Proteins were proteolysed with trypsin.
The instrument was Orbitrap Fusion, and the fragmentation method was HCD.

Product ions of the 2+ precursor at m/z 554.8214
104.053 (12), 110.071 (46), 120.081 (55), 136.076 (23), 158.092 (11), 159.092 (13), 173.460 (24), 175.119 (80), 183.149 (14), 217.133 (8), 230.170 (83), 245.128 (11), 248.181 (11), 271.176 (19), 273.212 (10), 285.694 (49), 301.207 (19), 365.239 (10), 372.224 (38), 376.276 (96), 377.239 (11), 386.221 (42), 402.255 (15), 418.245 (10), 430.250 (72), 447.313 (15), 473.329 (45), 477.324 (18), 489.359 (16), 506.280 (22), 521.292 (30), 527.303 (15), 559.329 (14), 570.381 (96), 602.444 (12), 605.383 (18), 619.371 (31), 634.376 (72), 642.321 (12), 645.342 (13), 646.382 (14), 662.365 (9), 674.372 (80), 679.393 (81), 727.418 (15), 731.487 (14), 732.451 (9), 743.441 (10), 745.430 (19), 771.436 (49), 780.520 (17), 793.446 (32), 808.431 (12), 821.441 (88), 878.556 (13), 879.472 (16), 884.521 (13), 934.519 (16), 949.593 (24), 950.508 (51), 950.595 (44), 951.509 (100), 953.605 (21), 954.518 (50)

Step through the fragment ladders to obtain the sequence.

With m/z 554.8214 and charge 2+, the precursor has a neutral mass of 1107.628 Da.

Stepping through the y ions from the C-terminus, beginning from water plus a proton (19.018):
y1 175.119: +156.101 = R
y? 679.393: +504.274 = possibly K(+229.16) + M(+15.99) (order not shown)
y? 808.431: +129.038 = E
MH+ exceeds the last y ion by 300.20, corresponding to A with the terminal +229.16

For the b series, read from the N-terminus and start from a proton (1.007):
b1 301.207: +300.200 = A with the terminal +229.16
b2 430.250: +129.043 = E
b3 527.303: +97.053 = P
b4 674.372: +147.069 = F
b5 821.441: +147.069 = F
b6 934.519: +113.078 = L/I
Gap between the last b ion and the whole peptide (MH+, less water): 156.11 = R

The match is (tmt)-AEPFFIR (calculated mass 1107.628 Da). These steps cannot tell L from I.

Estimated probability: 99%
What each peak is:
- 821.44: b5
- 230.17: cleaved tag
- 679.39: y5
- 175.12: y1
- 674.37: b4
- 430.25: b2
- 120.08: immonium F
- 793.45: a5
- 271.18: y2-NH3
- 301.21: b1
- 934.52: b6
- 527.30: b3
- 402.26: a2
- 808.43: y6
- 158.09: y1-NH3
- 273.21: a1
- 418.25: y3-NH3
- 662.37: y5-NH3